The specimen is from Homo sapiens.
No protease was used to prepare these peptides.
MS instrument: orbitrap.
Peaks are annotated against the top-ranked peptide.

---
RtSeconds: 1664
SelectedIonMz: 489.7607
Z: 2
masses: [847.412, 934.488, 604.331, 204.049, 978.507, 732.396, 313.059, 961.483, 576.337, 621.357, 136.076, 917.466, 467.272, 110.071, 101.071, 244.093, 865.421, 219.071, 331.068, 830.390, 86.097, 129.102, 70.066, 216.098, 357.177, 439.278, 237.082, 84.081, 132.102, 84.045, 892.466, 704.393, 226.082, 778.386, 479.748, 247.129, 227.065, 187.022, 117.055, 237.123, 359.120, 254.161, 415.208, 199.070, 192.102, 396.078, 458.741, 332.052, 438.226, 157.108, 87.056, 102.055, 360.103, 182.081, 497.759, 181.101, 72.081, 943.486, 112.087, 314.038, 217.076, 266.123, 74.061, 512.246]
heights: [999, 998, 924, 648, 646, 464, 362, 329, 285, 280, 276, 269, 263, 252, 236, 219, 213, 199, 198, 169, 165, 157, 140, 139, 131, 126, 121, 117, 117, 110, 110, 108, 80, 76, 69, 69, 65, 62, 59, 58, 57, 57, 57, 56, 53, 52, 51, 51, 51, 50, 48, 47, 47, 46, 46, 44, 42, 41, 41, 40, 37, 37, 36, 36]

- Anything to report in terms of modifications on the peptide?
  The answer is no.

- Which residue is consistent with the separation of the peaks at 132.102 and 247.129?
  Between the peaks lies a gap of 115.027, matching aspartate (D), for which the residue mass is 115.027.

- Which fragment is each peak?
  132.102: y1 +L | 247.129: y2 +D | 512.246: y4 +HQ | 254.161: b2 +RP | 467.272: b5 +GGV | 604.331: b6 +H | 732.396: b7 +Q | 847.412: b8 +D | 357.177: y3-H2O | 830.390: b8-NH3 | 415.208: b8-H2O^2 | 439.278: a5 | 576.337: a6 | 704.393: a7 | 978.507: precursor | 70.066: Imm-P | 72.081: Imm-V | 84.045: Imm-Q-NH3 | 86.097: Imm-L/I | 101.071: Imm-Q | 110.071: Imm-H | 112.087: Imm-R-NH3

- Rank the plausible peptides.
  1. RPGGVHQDL 99%

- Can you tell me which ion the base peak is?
  m/z 847.412 is b8: the first 8 residues (RPGGVHQD), charge 1+.

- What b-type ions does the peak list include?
  b2, b5, b6, b7 and b8.

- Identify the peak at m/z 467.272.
  That peak, m/z 467.272, is b5: the first 5 residues (RPGGV), charge 1+.

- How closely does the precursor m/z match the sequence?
  Theoretical m/z = 489.7594, thus error = +2.6 ppm.